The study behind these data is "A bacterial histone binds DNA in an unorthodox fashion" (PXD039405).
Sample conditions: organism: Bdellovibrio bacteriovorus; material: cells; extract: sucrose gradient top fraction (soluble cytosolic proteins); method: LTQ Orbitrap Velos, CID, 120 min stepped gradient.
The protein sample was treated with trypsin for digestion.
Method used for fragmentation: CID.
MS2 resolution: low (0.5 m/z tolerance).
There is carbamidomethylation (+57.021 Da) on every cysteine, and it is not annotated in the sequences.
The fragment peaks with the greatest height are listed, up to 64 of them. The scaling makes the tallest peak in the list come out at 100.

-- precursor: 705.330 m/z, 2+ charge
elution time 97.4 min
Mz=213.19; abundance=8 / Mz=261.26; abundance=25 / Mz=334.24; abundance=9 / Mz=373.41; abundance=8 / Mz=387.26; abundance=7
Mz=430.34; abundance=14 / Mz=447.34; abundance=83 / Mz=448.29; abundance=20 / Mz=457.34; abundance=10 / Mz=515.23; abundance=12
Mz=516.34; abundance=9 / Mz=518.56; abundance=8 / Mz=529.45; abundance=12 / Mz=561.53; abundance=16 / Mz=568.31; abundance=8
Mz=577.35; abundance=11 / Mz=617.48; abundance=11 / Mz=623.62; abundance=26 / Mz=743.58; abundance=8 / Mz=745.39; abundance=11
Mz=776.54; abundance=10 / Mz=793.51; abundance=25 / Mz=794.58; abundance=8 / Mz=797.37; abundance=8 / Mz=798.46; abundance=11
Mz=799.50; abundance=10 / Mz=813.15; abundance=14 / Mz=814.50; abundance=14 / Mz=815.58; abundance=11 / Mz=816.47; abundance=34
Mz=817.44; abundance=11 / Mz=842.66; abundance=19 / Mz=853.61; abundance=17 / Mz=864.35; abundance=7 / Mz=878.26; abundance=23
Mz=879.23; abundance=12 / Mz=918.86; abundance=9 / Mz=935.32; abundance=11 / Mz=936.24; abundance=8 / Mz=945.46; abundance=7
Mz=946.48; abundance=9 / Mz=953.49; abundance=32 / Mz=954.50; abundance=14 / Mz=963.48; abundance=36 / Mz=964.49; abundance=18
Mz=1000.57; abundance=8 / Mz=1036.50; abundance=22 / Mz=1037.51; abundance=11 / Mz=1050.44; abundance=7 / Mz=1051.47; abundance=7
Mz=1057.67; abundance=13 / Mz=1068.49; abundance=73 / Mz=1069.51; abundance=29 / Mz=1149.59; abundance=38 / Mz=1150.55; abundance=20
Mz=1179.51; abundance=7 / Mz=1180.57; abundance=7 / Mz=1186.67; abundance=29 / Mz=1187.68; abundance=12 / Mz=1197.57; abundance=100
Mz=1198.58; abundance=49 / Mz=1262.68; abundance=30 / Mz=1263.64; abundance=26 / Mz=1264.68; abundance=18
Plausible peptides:
  VLEDCQAFWNK 99%
Modified residues: only the fixed ones
Formula: C63H92N16O19S
Calculated mass: 1408.6445 Da
Bonds covered: 8 of 10
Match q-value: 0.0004
Source protein: diphosphomevalonate decarboxylase (B9G79_10745, A0A1Z3N960)
Position in protein: 265-275
Organism: Bdellovibrio bacteriovorus
Neutral mass: 1408.645 Da
Ions assigned: 1197.57 (y9), 447.34 (y3), 1068.49 (y8), 1198.58 (y9 isotope), 1149.59 (b9), 963.48 (b8), 816.47 (b7), 953.49 (y7), 1069.51 (y8 isotope), 261.26 (y2), 793.51 (y6), 448.29 (y3 isotope), 1150.55 (b9 isotope), 964.49 (b8 isotope), 954.50 (y7 isotope), 430.34 (y3-NH3), 745.39 (b6), 577.35 (y4-NH3), 617.48 (b5), 798.46 (b7-H2O), 817.44 (b7 isotope), 457.34 (b4), 946.48 (b8-NH3), 794.58 (y6 isotope), 213.19 (b2), 1179.51 (y9-H2O), 1050.44 (y8-H2O), 945.46 (b8-H2O)